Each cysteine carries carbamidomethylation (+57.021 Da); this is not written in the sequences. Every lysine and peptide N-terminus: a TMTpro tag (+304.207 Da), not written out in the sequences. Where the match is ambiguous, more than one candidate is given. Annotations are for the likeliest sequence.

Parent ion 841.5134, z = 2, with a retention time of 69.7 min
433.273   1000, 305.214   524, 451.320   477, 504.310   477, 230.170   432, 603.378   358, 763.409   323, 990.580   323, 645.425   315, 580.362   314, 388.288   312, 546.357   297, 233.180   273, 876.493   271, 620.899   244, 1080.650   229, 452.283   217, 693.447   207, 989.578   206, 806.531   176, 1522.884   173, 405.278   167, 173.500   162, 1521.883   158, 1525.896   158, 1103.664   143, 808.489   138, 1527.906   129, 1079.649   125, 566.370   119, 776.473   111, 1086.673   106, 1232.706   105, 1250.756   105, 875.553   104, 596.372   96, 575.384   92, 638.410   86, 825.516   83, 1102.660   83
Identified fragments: [(451.320, "y1 +K"), (580.362, "y2 +E"), (693.447, "y3 +I"), (806.531, "y4 +L"), (1079.649, "y6 +CI"), (433.273, "b1 +Q"), (504.310, "b2 +A"), (603.378, "b3 +V"), (763.409, "b4 +C"), (876.493, "b5 +I"), (989.578, "b6 +L"), (1102.660, "b7 +I"), (405.278, "a1"), (575.384, "a3"), (305.214, "whole tag")]
Candidate: QAVCILIEK
Probability correct: 0.99
Not ruled out: none close
Calculated mass: 1681.0094 Da
Mass error: +1.7 ppm
Share of listed intensity explained: 51%
Measured neutral mass: 1681.012 Da
Residues whose order the peaks leave open: none

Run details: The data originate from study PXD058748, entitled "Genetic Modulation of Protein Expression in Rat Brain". The sample was sourced from Rattus norvegicus. Brain proteomes of two parental rat strains and 29 HXB/BXH recombinant inbred strains were profiled by TMT-based proteomics to map genetic regulation of protein expression. Runs are fractions of pooled TMT-labelled samples, so individual strains are mixed within each run. Sample details: material: whole brain. Cleaved with trypsin. Mass spectrometer Orbitrap Fusion, fragmentation HCD.